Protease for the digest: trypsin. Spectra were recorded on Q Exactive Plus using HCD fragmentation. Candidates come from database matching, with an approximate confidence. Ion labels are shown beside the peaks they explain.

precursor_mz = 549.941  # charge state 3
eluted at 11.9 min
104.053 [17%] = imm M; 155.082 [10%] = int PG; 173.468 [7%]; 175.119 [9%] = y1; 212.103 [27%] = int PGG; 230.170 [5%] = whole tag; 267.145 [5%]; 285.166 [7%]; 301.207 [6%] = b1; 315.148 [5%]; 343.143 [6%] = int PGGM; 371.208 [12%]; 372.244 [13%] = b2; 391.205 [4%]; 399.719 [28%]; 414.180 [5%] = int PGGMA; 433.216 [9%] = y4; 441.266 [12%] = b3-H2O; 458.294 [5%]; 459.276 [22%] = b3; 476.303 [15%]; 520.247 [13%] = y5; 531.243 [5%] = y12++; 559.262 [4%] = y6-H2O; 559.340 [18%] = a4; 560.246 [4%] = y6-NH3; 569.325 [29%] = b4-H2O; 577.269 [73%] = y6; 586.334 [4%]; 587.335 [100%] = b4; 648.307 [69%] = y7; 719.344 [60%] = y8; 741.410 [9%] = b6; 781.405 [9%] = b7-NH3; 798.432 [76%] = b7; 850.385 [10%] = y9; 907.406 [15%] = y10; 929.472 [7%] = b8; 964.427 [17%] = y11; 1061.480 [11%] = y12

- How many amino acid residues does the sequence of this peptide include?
  16 amino acid residues.

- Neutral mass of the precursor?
  It is 1646.801 Da, since (m/z − 1.00728) × 3 gives that value.

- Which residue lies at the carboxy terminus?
  R, arginine.

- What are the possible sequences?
  (tmt)-AASQPGGMAAGSSGNR (prob. 99%)